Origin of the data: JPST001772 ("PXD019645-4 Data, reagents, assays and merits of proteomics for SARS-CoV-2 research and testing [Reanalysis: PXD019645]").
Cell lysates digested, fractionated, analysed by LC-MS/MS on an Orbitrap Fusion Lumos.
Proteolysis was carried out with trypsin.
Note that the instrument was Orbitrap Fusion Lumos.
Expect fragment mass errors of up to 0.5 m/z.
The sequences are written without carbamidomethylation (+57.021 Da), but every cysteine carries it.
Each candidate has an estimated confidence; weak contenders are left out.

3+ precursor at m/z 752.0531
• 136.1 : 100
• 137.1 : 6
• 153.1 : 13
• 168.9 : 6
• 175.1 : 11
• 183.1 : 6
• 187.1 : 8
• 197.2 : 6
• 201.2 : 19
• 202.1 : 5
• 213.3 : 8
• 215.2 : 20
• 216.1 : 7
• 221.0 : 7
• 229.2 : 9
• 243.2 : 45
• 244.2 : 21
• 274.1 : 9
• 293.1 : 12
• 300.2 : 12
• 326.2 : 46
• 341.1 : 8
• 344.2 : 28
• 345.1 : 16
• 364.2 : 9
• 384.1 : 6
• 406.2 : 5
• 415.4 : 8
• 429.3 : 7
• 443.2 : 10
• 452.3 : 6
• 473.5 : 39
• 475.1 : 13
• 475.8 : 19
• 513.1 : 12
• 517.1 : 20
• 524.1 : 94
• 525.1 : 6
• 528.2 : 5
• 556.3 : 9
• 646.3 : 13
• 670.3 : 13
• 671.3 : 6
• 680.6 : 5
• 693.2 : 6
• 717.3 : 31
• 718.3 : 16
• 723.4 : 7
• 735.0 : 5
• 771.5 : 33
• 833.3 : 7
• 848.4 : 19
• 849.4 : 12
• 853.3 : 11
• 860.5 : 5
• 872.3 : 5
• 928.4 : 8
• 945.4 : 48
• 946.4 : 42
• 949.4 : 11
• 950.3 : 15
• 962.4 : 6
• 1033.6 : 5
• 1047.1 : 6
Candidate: KVISLEYEAYLPMAENEVR (confident)
PTMs: none
Monoisotopic mass: 2253.1351 Da
Intensity explained: 36%
Bond coverage: 11 of 18
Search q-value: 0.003
Neutral mass: 2253.137 Da
Order taken from the database: K1-I3, S4-E6, Y10-L11, E15-E17
Ions assigned:
136.1: imm. Y
945.4: y8
473.5: y8 2+
717.3: y6
517.1: y4 or b9 2+
848.4: y7
718.3: y6 13C
670.3: b6
646.3: y5
849.4: y7 13C
175.1: y1
274.1: y2
341.1: b3
928.4: y8-NH3
833.3: b7
671.3: b6 13C
962.4: b8
860.5: b15-H2O 2+
1033.6: b9